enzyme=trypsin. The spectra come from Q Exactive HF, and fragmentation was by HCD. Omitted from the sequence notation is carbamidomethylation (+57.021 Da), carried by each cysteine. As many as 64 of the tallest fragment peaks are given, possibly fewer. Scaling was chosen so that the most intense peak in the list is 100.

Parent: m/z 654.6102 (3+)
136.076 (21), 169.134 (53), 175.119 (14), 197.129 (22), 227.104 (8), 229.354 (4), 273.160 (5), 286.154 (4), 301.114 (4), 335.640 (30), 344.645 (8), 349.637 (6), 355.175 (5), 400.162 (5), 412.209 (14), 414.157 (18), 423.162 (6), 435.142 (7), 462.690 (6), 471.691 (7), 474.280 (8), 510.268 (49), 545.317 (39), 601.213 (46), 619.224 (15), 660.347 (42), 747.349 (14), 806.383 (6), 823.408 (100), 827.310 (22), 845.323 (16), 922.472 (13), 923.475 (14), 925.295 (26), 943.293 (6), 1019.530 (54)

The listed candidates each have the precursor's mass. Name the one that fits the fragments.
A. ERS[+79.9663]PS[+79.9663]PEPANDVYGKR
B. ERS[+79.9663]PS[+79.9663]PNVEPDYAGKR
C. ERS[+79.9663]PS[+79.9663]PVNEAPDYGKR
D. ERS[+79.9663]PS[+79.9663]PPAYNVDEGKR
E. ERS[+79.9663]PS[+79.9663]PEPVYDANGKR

E - ERS[+79.9663]PS[+79.9663]PEPVYDANGKR. Per candidate, the matched b and y ions number 6 for A, 2 for B, 2 for C, 2 for D and 12 for E.

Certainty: 0.99
Peak annotations:
ion	m/z
imm Y	136.076
internal-PV-CO	169.134
y1	175.119
internal-PV	197.129
internal-PE	227.104
y5++	273.160
b2	286.154
internal-DAN	301.114
b3-H3PO4	355.175
y7++	412.209
b7-H3PO4++	423.162
b3-H2O	435.142
b8-H3PO4++	471.691
y4	474.280
y9++	510.268
y5	545.317
b5-H3PO4	619.224
y6	660.347
y7-NH3	806.383
y7	823.408
b7-H3PO4	845.323
y8	922.472
y8 isotope	923.475
b7-H2O	925.295
b7	943.293
y9	1019.530